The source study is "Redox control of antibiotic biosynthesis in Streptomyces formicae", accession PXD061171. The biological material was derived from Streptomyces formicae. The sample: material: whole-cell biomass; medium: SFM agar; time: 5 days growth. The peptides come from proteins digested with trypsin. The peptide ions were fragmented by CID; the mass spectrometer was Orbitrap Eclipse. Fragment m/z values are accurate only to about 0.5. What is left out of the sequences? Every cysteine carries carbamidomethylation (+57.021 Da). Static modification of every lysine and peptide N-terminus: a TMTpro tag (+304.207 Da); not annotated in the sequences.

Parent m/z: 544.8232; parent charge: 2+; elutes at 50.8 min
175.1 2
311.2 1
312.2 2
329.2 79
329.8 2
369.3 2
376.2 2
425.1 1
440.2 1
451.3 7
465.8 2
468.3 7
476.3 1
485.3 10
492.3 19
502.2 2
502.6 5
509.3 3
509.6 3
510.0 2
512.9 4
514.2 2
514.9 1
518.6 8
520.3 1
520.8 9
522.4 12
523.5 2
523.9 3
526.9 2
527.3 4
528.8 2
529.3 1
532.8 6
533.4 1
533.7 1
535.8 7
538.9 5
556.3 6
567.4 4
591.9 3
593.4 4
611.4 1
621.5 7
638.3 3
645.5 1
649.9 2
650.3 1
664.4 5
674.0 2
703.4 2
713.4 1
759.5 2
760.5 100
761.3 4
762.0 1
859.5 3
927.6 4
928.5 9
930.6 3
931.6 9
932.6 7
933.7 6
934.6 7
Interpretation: AGLVDPGR - 80%
Labelled peaks: y1 (175.1); y3 (329.2); b5 (760.5); y3-NH3 (312.2); y6-H2O (638.3); a3 (518.6); precursor-H2O²⁺ (535.8); b5 13C (761.3)